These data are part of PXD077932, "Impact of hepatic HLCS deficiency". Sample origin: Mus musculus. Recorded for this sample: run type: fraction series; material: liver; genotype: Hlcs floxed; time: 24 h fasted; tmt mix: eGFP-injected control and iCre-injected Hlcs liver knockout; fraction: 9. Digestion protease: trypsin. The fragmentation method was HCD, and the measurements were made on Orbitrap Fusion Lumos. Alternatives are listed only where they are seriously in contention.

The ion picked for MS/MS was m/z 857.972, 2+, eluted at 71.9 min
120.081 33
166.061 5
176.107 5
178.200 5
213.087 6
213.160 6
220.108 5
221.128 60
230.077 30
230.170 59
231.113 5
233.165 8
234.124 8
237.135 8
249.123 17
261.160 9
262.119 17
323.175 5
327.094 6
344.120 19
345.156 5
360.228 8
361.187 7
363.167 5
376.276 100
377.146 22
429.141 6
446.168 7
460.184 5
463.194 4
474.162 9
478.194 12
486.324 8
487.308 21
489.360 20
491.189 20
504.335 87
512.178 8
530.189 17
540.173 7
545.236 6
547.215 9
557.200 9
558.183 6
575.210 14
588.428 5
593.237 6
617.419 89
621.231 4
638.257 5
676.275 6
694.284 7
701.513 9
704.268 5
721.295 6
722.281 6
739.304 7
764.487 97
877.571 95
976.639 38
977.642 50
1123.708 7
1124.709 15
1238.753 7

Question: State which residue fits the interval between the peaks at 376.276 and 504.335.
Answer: Subtraction gives 128.059, which matches the residue mass of glutamine (Q) (128.059).

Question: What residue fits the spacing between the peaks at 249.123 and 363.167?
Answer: Spacing 114.044 -> asparagine (N), residue mass 114.043.

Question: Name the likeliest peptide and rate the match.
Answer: TFNDNFVLFLQK[+229.1629]
ID confidence: near certain
Runners-up: none

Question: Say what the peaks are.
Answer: y1 (376.276), y4 (764.487), y5 (877.571), y3 (617.419), y2 (504.335), a2 (221.128), tag ion (230.170), y6 (976.639), imm. F (120.081), internal-ND (230.077), internal-FND (377.146), y2-NH3 (487.308), internal-FNDN (491.189), internal-NDN (344.120), internal-FN (262.119), b2 (249.123), b5-NH3 (575.210), b4 (478.194), internal-LF (261.160), y2-H2O (486.324), internal-LF-CO (233.165), internal-FN-CO (234.124), internal-FVL (360.228), b6 (739.304), y7 (1123.708), internal-NFV (361.187), b6-NH3 (722.281), b6-H2O (721.295), internal-VL (213.160), b4-H2O (460.184), b3 (363.167), b3-H2O (345.156), b2-H2O (231.113)

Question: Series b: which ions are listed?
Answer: b2, b3, b4 and b6.

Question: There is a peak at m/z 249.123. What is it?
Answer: Peak m/z 249.123 -> b2: the first 2 residues (TF), charge 1+.

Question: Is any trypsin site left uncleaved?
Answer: The peptide contains none.

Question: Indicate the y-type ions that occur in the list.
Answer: y1, y2, y3, y4, y5, y6 and y7.